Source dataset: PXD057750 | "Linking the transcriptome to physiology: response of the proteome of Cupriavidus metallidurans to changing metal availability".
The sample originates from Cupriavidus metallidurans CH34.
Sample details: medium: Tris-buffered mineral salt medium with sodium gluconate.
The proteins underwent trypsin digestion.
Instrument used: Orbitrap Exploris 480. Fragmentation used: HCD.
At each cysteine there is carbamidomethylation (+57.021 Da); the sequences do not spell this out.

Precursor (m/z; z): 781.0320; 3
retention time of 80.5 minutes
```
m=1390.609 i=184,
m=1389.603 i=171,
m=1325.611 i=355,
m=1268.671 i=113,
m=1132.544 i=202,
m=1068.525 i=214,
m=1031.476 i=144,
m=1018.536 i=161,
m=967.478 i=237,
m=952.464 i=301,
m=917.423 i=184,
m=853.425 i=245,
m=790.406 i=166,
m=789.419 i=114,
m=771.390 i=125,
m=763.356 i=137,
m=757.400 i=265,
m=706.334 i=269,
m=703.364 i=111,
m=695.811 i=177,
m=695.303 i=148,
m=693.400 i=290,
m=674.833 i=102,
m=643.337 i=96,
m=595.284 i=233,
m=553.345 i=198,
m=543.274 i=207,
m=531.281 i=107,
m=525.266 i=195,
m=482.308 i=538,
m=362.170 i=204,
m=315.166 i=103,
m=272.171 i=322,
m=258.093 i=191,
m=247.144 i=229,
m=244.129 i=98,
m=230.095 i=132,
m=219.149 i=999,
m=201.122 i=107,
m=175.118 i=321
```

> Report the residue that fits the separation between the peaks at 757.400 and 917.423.
It works out to 160.023, which fits cysteine (C) with carbamidomethylation (residue mass 160.031).

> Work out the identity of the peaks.
175.118 -> y1, 219.149 -> a2, 244.129 -> int(DK), 247.144 -> b2, 272.171 -> y2, 315.166 -> int(ADK), 362.170 -> b3, 482.308 -> y4, 525.266 -> b9(2+), 553.345 -> y5, 693.400 -> y7-CH4SO, 695.303 -> y12(2+), 695.811 -> y12(2+)+i, 757.400 -> y7, 771.390 -> b7-H2O, 789.419 -> b7, 917.423 -> y8, 952.464 -> b8, 967.478 -> y9-CH4SO, 1031.476 -> y9, 1068.525 -> y10-CH4SO, 1325.611 -> y12-CH4SO, 1389.603 -> y12, 1390.609 -> y12+i

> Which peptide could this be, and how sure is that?
FVDADKLYPCTNCGM(+15.99)APLPR
Reliability: firm
Competing matches: -

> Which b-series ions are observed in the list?
b2, b3, b7, b8 and b9.

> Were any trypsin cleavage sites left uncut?
Uncut after K6; total 1.

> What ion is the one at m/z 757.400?
You are looking at y7 at m/z 757.400, which corresponds to the last 7 residues (GMAPLPR), charge 1+.